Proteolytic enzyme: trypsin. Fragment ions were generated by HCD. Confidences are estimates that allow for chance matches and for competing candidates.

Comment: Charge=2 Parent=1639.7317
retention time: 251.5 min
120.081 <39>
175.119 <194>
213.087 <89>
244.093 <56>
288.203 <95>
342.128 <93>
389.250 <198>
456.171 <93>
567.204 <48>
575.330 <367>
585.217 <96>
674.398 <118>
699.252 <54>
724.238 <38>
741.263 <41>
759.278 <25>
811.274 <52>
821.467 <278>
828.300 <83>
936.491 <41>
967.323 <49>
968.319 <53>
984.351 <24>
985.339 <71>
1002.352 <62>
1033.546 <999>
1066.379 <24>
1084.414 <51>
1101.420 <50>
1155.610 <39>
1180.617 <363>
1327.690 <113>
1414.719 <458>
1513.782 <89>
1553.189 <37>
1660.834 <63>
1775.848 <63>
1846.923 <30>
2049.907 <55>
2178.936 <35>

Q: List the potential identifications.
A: SSPDENENEVEDSADFVSFFPDFVWTLR
Chance of being right: 99%

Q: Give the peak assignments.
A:
120.08,Imm-F
175.12,y1
213.09,PD internal
244.09,EN internal
288.20,y2
342.13,PDE internal
389.25,y3
456.17,PDEN internal
575.33,y4
585.22,PDENE internal
674.40,y5
741.26,b7-18
759.28,b7
821.47,y6
936.49,y7
984.35,b9-18
985.34,b9-17
1033.55,y8
1084.41,b10-17
1101.42,b10
1180.62,y9
1327.69,y10
1414.72,y11
1513.78,y12
1660.83,y13
1846.92,y15

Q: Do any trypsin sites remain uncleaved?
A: None were missed.

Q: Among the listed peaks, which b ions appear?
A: b7 and b10.

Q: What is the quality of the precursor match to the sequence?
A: The expected m/z is 1639.7255, making the error +3.8 ppm.